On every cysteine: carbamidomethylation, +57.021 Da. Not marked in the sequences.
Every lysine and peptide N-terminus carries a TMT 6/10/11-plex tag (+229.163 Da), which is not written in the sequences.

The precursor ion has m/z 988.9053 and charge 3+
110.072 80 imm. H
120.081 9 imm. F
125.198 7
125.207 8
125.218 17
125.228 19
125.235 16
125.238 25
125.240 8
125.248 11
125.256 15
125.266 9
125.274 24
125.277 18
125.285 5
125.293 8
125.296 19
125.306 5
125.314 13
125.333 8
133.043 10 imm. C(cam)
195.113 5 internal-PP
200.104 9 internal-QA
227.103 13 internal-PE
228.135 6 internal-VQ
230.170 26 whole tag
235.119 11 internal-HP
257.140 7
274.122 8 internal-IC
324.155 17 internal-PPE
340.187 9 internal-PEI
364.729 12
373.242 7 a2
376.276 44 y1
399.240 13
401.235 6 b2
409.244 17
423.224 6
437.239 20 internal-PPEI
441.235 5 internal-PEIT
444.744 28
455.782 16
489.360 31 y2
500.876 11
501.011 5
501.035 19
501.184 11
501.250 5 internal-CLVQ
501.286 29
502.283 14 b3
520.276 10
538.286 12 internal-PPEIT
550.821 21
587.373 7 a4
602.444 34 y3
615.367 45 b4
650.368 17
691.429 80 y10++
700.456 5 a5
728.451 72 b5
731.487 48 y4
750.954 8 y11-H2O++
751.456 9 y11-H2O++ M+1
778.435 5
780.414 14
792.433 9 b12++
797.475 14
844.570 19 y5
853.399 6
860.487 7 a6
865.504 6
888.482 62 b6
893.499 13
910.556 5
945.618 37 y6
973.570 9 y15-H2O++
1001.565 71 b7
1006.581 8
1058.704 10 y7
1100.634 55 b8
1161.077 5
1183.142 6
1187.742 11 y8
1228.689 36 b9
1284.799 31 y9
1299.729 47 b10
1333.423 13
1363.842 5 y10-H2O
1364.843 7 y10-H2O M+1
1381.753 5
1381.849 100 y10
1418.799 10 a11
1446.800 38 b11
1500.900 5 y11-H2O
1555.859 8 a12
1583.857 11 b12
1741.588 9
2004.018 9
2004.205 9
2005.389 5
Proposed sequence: GNTLICLVQAFHPPEITIELLK
Estimated confidence: 0.99
Theoretical neutral mass: 2963.6924 Da | Precursor mass error: +0.6 ppm | Intensity explained: 68% | Cleavages seen: 20 of 21 | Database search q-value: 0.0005 | Protein: Beta-2-microglobulin (B2m-b2, Q9YH63) | Position in protein: 13-34 | Protein's organism: Gadus morhua

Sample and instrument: The analysed material came from Gadus morhua. Juvenile male Atlantic cod were injected with the Ppar agonists WY-14,643 or GW501516 at low and high dose, or with solvent control. Liver proteomics with TMT 10-plex labelling was used to study effects on lipid metabolism. The sample was digested using trypsin. Fragmentation: HCD; instrument: Q Exactive.